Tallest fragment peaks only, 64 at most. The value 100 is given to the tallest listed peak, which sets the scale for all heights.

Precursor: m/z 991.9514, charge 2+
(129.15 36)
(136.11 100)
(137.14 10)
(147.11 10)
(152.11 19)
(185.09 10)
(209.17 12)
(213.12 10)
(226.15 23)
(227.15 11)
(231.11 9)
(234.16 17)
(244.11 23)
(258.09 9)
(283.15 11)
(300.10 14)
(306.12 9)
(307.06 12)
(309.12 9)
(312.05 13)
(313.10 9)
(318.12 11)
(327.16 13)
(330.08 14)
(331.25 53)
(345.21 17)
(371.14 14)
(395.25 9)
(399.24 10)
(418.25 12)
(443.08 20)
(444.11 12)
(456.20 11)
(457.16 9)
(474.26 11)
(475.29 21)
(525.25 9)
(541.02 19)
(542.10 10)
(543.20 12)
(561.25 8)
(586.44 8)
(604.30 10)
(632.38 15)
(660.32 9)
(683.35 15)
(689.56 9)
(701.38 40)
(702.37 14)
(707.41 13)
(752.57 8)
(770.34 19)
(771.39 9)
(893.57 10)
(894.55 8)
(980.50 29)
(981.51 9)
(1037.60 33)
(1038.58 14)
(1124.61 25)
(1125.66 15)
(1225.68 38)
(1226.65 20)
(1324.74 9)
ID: DKTESVTSGPLS[+79.9663]PEGSPSK (likely, 75%); DKTESVTS[+79.9663]GPLSPEGSPSK (long shot, 20%)
The site of the modification is ambiguous.
Species: Mus musculus
Peak identities under the best match:
147.11,y1
234.16,y2
331.25,y3
418.25,y4
475.29,y5
604.30,y6
701.38,y7
981.51,y9
244.11,b2
345.21,b3
474.26,b4
561.25,b5
660.32,b6
129.15,y1-H2O
683.35,y7-H2O
770.34,y8-H3PO4
980.50,y10-H3PO4
1037.60,y11-H3PO4
1124.61,y12-H3PO4
1225.68,y13-H3PO4
1324.74,y14-H3PO4
226.15,b2-H2O
327.16,b3-H2O
456.20,b4-H2O
543.20,b5-H2O
632.38,a6
702.37,y7 isotope
771.39,y8-H3PO4 isotope
1038.58,y11-H3PO4 isotope
1125.66,y12-H3PO4 isotope
1226.65,y13-H3PO4 isotope

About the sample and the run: This one is from Mus musculus. Measured on Orbitrap Fusion Lumos. The fragment scans are low resolution (about ±0.5 m/z).